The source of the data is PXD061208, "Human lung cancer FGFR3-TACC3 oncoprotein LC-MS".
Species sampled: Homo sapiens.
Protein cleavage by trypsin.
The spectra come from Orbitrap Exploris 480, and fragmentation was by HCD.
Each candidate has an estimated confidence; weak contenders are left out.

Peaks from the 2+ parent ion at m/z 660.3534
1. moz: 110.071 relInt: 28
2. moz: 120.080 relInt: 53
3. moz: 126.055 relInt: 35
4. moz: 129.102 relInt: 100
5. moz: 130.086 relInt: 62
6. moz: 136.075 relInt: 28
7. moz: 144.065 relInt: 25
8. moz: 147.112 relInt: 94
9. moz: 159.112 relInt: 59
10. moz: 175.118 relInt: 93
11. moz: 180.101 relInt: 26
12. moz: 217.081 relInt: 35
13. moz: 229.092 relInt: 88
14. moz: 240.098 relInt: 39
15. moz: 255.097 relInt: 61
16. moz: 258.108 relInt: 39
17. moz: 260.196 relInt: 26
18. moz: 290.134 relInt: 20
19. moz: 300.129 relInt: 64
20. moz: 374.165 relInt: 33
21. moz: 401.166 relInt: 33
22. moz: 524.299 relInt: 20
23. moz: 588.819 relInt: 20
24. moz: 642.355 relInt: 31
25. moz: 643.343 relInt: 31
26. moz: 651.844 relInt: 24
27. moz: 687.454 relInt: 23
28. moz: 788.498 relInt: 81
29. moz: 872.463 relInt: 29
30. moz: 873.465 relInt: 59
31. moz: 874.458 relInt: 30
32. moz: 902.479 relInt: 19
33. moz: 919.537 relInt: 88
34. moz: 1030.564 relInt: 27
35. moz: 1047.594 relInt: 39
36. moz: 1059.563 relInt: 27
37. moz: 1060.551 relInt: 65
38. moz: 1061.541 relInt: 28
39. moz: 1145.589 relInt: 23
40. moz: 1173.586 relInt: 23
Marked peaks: y(1)-H2O+ at 129.102; y(1)-NH3+ at 130.086; b(1)+ at 144.065; y(1)+ at 147.112; b(2)-H2O+ at 255.097; y(2)+ at 260.196; b(3)+ at 401.166; y(9)++ at 524.299; y(10)++ at 588.819; parent-NH3++ at 651.844; y(6)+ at 687.454; y(7)+ at 788.498; y(8)+ at 919.537; y(9)-NH3+ at 1030.564; y(9)+ at 1047.594; a(10)+ at 1145.589; b(10)+ at 1173.586
Match: [Acetyl]-TEQMTLRGTLK
Confidence: 99%
Competing matches: none found
Elemental formula: C55H98N16O19S | Share of listed intensity explained: 44% | Source protein: Small ribosomal subunit protein RACK1 (RACK1, P63244) | Precursor neutral mass: 1318.692 Da